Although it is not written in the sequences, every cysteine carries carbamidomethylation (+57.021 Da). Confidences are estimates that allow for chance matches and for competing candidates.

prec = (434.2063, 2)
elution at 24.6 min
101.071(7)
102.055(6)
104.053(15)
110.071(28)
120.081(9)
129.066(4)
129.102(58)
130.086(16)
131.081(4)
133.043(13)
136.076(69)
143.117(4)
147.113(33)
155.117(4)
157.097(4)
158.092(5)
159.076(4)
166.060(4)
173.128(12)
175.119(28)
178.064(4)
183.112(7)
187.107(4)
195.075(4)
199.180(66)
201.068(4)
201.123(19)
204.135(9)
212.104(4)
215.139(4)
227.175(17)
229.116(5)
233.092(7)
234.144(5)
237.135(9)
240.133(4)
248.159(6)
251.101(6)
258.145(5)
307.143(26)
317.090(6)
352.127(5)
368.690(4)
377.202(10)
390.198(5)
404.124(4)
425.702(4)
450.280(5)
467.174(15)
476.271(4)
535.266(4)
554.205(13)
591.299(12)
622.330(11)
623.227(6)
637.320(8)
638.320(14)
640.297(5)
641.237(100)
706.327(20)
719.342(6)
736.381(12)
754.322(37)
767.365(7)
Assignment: LLSSCCK (50%); alternatively ILSSCCK (50%)
Marked peaks under the best match:
129.10	y(1)-H2O
130.09	y(1)-NH3
133.04	immonium C(cam)
147.11	y(1)
199.18	a(2)
227.18	b(2)
307.14	y(2)
467.17	y(3)
554.21	y(4)
623.23	y(5)-H2O
641.24	y(5)
754.32	y(6)
Likely interfering peptide: YDDVTEK [z=2] - y(3) 377.20, y(4) 476.27, y(5) 591.30, y(6) 706.33

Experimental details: The sample originates from Mus musculus. Protease: trypsin.